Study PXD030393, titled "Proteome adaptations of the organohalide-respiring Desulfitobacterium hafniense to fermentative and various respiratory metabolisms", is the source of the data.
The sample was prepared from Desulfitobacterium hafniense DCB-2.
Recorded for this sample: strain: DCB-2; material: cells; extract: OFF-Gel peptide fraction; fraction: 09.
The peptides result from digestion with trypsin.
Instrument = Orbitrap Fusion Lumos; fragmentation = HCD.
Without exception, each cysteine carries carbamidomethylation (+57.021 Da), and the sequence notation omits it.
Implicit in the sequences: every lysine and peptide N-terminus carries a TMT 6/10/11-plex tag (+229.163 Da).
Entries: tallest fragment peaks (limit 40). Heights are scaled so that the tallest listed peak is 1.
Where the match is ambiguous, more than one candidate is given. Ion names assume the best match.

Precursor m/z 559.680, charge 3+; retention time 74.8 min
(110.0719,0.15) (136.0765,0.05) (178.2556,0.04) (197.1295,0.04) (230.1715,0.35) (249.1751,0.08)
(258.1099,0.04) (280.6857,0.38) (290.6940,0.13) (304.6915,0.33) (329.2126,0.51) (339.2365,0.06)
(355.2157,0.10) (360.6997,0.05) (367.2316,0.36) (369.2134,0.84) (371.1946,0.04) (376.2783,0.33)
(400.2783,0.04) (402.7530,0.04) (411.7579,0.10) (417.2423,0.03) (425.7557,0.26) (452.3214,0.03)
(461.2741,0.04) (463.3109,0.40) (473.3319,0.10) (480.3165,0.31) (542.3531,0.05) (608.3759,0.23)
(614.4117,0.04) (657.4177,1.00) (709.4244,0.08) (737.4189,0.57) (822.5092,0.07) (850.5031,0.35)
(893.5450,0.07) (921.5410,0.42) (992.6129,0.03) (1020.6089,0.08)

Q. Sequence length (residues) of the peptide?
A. A total of 11 residues.

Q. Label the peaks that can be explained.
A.
376.2783: y1
463.3109: y2
280.6857: y3++
657.4177: y4
329.2126: y4++
367.2316: b1
480.3165: b2
608.3759: b3
304.6915: b3++
737.4189: b4
369.2134: b4++
850.5031: b5
425.7557: b5++
921.5410: b6
461.2741: b6++
1020.6089: b7
542.3531: y3-H2O
360.6997: b4-NH3++
417.2423: b5-NH3++
339.2365: a1
452.3214: a2
709.4244: a4
822.5092: a5
893.5450: a6
992.6129: a7
197.1295: int(VP)
258.1099: int(QE)
371.1946: int(LQE)
110.0719: Imm-H
230.1715: tag ion

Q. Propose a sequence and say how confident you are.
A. {"HLQELAVPPSK": "confident"}

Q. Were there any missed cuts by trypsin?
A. Count: 0.

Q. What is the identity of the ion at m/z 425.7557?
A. That's b5++ at m/z 425.7557, in other words the first 5 residues (HLQEL), charge 2+.